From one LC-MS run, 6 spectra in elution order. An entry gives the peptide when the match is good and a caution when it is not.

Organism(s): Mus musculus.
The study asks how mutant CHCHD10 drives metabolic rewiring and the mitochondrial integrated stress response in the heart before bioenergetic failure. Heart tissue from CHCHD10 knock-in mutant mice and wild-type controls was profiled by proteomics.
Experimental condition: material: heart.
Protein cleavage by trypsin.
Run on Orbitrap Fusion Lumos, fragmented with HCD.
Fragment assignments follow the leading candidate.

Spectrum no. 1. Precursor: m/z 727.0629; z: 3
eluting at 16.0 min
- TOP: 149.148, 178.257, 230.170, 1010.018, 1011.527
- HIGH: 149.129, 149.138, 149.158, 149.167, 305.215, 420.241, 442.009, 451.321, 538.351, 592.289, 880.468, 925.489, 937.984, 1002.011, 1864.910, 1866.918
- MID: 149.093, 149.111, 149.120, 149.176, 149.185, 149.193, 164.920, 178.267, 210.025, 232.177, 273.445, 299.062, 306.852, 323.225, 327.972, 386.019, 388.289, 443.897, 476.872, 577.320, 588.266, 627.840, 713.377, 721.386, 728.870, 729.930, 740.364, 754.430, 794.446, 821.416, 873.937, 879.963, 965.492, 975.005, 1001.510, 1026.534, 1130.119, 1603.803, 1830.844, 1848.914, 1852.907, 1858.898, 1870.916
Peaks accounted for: 305.215 (cleaved tag) | 420.241 (b(1)) | 451.321 (y(1)) | 538.351 (y(2)) | 577.320 (b(5)²⁺) | 592.289 (b(3)) | 627.840 (b(6)²⁺) | 713.377 (b(8)²⁺) | 721.386 (precursor-NH3³⁺) | 729.930 (y(8)²⁺) | 754.430 (y(4)) | 794.446 (y(9)²⁺) | 821.416 (b(10)²⁺) | 880.468 (y(11)²⁺) | 925.489 (y(6)) | 1026.534 (y(7))
Best hit: [+304.2071]-DGDEK[+304.2071]TGNSESK[+304.2071]
Confidence: 0.99
Formula: C72[13C]21H154N18[15N]6O34; Precursor error: +3.8 ppm; Backbone bonds with an ion: 8 of 11; Residues the ladder does not order: G2-D3, G7-N8, S9-E10

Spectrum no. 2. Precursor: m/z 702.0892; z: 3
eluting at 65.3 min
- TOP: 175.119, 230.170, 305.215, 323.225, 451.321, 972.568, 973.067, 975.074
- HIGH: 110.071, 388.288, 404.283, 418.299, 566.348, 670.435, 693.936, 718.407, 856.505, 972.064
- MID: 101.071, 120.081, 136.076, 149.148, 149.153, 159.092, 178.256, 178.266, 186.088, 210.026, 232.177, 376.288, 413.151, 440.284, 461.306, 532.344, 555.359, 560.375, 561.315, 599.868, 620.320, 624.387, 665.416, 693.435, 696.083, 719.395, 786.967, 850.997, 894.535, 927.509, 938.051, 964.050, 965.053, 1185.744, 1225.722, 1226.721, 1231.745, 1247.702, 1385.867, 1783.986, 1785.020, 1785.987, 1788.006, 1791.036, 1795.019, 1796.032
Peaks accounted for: 101.071 (imm. Q) | 159.092 (imm. W) | 175.119 (y(1)) | 305.215 (cleaved tag) | 376.288 (a(1)) | 404.283 (b(1)) | 532.344 (b(2)) | 561.315 (y(4)) | 624.387 (b(6)²⁺) | 693.435 (y(9)²⁺) | 693.936 (y(9)²⁺ 13C) | 696.083 (precursor-NH3³⁺) | 718.407 (b(4)) | 856.505 (y(7)) | 1385.867 (y(9))
Best hit: [+304.2071]-VQGEPK[+304.2071]PVVSWLR picked at isotope +1
Confidence: 0.40

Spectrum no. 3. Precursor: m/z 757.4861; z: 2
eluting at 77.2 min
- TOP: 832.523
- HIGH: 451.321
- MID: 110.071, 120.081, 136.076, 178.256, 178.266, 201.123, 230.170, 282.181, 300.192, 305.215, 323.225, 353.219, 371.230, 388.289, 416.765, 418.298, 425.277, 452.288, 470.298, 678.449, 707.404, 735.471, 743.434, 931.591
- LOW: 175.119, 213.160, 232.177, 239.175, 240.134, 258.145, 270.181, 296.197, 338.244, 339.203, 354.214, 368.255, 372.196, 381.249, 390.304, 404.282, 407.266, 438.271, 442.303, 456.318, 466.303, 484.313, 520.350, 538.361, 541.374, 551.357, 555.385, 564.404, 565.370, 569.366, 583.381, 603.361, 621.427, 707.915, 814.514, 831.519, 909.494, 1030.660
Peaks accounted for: 201.123 (internal LS) | 213.160 (internal LV) | 240.134 (internal GLS-H2O) | 258.145 (internal GLS) | 282.181 (internal SLV-H2O) | 296.197 (internal VVP) | 300.192 (internal SLV) | 305.215 (cleaved tag) | 353.219 (b(4)-H2O) | 371.230 (b(4)) | 416.765 (y(6)²⁺) | 451.321 (y(1)) | 456.318 (a(5)) | 466.303 (y(7)²⁺) | 484.313 (b(5)) | 555.385 (a(6)) | 564.404 (y(2)) | 565.370 (b(6)-H2O) | 583.381 (b(6)) | 621.427 (y(3)) | 678.449 (y(4)) | 735.471 (y(5)) | 832.523 (y(6)) | 931.591 (y(7)) | 1030.660 (y(8))
Best hit: LGLSLVVPGGGIK[+304.2071]
Confidence: 0.95
Formula: C64[13C]7H125N15[15N]2O18; Precursor error: +0.8 ppm; Backbone bonds with an ion: 9 of 12; Residues the ladder does not order: L1-S4

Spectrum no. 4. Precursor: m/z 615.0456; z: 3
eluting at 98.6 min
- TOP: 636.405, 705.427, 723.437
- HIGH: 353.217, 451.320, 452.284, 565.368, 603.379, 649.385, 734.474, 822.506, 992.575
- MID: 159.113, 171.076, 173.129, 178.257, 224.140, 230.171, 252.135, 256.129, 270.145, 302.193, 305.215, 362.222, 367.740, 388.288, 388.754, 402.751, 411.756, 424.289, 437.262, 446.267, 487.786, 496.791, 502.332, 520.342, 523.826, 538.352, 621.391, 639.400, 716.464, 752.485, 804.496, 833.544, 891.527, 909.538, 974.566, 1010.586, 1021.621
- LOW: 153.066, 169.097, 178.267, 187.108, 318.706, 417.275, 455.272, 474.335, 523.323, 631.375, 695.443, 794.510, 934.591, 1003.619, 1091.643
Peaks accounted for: 153.066 (internal T[-18.0106]S-H2O) | 159.113 (internal SV-CO) | 169.097 (internal SV-H2O) | 171.076 (internal T[-18.0106]S) | 187.108 (internal SV) | 302.193 (y(3)-H2O²⁺) | 305.215 (cleaved tag) | 367.740 (y(4)²⁺) | 417.275 (y(5)²⁺) | 424.289 (a(1)) | 451.320 (y(1)) | 452.284 (b(1)) | 520.342 (y(2)-H2O) | 538.352 (y(2)) | 565.368 (b(2)) | 603.379 (y(3)-H2O) | 621.391 (y(3)) | 631.375 (y(10)-NH3²⁺) | 636.405 (b(3)) | 695.443 (a(4)) | 705.427 (b(4)-H2O) | 716.464 (y(4)-H2O) | 723.437 (b(4)) | 734.474 (y(4)) | 794.510 (a(5)) | 804.496 (b(5)-H2O) | 822.506 (b(5)) | 833.544 (y(5)) | 891.527 (b(6)-H2O) | 909.538 (b(6)) | 934.591 (y(6)) | 992.575 (b(7)-H2O) | 1003.619 (y(7)-H2O) | 1010.586 (b(7)) | 1021.621 (y(7)) | 1091.643 (b(8)-H2O)
Best hit: [+304.2071]-FLASVSTVLT[-18.0106]SK[+304.2071]
Confidence: 0.30
Other contenders: [+304.2071]-FLASVST[-18.0106]VLTSK[+304.2071] - 0.15; [+304.2071]-FIASVST[-18.0106]VLTSK[+304.2071] - 0.15; [+304.2071]-FLASVSTVLTS[-18.0106]K[+304.2071] - 0.15

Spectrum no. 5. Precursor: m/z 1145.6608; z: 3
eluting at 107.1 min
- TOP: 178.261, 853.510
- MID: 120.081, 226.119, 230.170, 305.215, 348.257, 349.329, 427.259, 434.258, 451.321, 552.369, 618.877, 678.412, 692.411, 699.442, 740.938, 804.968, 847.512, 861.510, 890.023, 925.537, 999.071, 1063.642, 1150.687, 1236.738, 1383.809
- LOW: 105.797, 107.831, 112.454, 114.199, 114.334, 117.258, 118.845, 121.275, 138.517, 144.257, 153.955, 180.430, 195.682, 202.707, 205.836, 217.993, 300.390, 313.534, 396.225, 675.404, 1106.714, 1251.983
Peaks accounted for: 120.081 (imm. F) | 226.119 (internal PQ) | 305.215 (cleaved tag) | 396.225 (internal PQLG) | 427.259 (y(5)²⁺) | 434.258 (b(1)) | 451.321 (y(1)) | 552.369 (y(2)) | 618.877 (b(5)²⁺) | 675.404 (b(3)) | 692.411 (b(6)²⁺) | 699.442 (y(3)) | 740.938 (b(7)²⁺) | 804.968 (b(8)²⁺) | 853.510 (y(5)) | 861.510 (b(9)²⁺) | 890.023 (b(10)²⁺) | 925.537 (b(11)²⁺) | 999.071 (b(12)²⁺) | 1063.642 (y(7)) | 1150.687 (y(8)) | 1236.738 (b(5)) | 1383.809 (b(6))
Best hit: [+304.2071]-ELQK[+304.2071]EFPQLGAFSSLSPIPGFTK[+304.2071] picked at isotope +1
Confidence: 0.99
Formula: C142[13C]21H256N30[15N]6O43; Backbone bonds with an ion: 16 of 22; Residues the ladder does not order: L2-Q3, K4-E5, S13-L15, P17-I18, P19-G20

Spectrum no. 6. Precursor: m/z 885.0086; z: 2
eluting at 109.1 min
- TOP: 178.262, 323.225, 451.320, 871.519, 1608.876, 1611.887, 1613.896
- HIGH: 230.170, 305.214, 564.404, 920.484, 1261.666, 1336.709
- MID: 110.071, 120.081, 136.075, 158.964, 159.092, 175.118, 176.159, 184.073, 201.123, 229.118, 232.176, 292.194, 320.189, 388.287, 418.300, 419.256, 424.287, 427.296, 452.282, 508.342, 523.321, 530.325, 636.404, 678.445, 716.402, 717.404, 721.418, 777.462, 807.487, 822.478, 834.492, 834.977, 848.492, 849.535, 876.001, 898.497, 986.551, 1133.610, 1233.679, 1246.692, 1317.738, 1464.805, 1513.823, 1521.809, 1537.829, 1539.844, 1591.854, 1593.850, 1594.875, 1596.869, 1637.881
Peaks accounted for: 120.081 (imm. F) | 305.214 (cleaved tag) | 424.287 (a(1)) | 451.320 (y(1)) | 452.282 (b(1)) | 508.342 (y(2)) | 523.321 (b(2)) | 636.404 (b(3)) | 871.519 (y(5)) | 876.001 (precursor-H2O²⁺) | 898.497 (b(5)) | 986.551 (y(6)) | 1133.610 (y(7)) | 1233.679 (a(8)) | 1246.692 (y(8)) | 1261.666 (b(8)) | 1317.738 (y(9))
Best hit: [+304.2071]-FALFDLVEGK[+304.2071] + a sodium ion in place of a proton (+21.982 Da) (site open)
Confidence: 0.90